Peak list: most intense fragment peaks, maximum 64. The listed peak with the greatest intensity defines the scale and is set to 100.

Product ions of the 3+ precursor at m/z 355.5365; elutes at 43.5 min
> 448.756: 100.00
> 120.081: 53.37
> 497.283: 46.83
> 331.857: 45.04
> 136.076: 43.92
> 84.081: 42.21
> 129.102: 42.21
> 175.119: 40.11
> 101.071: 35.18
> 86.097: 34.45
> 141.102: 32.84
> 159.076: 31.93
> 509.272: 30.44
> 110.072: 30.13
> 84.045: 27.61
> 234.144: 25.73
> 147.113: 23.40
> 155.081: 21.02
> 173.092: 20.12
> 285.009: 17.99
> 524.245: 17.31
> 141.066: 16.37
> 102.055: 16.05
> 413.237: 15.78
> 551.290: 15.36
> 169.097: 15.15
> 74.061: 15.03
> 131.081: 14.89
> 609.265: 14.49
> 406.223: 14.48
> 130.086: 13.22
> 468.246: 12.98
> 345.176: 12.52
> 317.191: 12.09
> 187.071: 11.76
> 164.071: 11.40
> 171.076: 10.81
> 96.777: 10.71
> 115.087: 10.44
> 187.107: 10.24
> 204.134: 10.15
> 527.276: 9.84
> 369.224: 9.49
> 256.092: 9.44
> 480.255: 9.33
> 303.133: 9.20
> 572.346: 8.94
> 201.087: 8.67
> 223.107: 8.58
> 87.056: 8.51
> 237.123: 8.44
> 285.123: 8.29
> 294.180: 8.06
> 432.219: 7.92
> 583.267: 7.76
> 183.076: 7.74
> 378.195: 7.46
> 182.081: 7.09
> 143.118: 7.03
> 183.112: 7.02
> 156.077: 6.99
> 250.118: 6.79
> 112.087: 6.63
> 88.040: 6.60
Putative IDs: {"APAQTARPPR": "very high, 99%"}
Mods: none | Theoretical neutral mass: 1063.5887 Da | Backbone bonds with an ion: 5 of 9 | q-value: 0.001 | Order not shown by the fragments: Q4-R7
Fragment matches: imm(T) (74.06); imm(Q-NH3) (84.05); imm(Q) (101.07); imm(R-NH3) (112.09); a2 (141.10); b2 (169.10); y1 (175.12); y9^3+ (331.86); y3 (369.22); y7^2+ (413.24); y8^2+ (448.76); y9^2+ (497.28)

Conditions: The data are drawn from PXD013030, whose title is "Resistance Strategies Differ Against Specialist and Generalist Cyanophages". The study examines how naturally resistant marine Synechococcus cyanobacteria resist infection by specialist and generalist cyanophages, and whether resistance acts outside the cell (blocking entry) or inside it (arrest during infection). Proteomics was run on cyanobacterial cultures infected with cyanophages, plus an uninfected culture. Sample details: organism: Synechococcus; treatment: cyanophage infection. The protein sample was treated with trypsin for digestion. Instrument: Q Exactive; fragmentation: HCD.